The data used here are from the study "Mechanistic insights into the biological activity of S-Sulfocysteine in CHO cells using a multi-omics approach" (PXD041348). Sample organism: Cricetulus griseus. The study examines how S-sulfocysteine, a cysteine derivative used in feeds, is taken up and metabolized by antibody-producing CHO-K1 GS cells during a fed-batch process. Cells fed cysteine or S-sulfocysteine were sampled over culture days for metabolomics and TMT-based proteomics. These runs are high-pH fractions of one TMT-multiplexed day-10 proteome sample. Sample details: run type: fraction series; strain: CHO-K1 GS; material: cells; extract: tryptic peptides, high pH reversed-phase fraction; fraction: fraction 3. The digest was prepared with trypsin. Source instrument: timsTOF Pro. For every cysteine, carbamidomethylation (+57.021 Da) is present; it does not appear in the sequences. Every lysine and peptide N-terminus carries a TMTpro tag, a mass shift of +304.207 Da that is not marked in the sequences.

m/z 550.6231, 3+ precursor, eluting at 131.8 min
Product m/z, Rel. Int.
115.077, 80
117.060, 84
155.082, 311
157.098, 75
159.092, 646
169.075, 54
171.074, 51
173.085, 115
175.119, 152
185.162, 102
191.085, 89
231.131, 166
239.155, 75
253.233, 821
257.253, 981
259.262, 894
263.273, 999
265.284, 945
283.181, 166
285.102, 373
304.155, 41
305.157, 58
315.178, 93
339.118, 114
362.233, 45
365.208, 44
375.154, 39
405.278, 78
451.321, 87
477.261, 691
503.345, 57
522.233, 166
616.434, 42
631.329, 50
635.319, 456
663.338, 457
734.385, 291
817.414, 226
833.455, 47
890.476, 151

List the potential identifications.
GDWPGVVLSMER
Estimated confidence: secure

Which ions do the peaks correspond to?
175.119 (y1), 522.233 (y4), 635.319 (y5), 734.385 (y6), 833.455 (y7), 890.476 (y8), 362.233 (b1), 477.261 (b2), 663.338 (b3), 817.414 (b5), 159.092 (imm W)

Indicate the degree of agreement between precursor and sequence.
From the calculated m/z, 550.6262, an error of -5.6 ppm follows.